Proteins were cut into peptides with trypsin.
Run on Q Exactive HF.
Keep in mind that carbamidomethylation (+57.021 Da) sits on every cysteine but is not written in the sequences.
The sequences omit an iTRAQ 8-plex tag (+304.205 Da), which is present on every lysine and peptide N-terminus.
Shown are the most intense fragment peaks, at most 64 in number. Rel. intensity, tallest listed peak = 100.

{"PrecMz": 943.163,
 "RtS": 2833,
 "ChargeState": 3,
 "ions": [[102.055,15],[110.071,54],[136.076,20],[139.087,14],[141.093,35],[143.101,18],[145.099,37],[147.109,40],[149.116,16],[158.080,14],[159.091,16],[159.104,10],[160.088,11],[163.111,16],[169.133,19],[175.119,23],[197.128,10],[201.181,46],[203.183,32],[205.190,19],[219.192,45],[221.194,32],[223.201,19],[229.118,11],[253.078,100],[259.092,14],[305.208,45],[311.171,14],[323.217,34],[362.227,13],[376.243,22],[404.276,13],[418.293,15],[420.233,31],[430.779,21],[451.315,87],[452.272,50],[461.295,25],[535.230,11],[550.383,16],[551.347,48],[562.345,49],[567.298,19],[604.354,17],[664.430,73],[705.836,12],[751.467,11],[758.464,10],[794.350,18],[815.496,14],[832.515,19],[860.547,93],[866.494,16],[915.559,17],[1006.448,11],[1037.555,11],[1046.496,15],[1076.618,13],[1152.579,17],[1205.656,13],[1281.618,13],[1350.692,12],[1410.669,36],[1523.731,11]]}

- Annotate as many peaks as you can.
  102.06 imm. E
311.17 internal PVN
430.78 y5++
451.32 y1+
452.27 b1+
550.38 y2+
551.35 b2+
664.43 b3+
751.47 b4+
860.55 y5+
866.49 b5+
1037.56 b7+
1076.62 y7+
1152.58 b8+
1205.66 y8+
1281.62 b9+
1410.67 b10+
1523.73 b11+

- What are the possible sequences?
  FVLSN[Deamidated]GNDEELVESEPVNVK
Certainty: very strong

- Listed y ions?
  y1, y2, y5, y7 and y8.

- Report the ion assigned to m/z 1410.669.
  The signal at m/z 1410.669 is annotated b10+: the first 10 residues (FVLSNGNDEE), charge 1+.

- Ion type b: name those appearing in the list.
  b1, b2, b3, b4, b5, b7, b8, b9, b10 and b11.

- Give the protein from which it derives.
  P3 protein (C7M84_021786, A0A423S945), residues 134 to 153.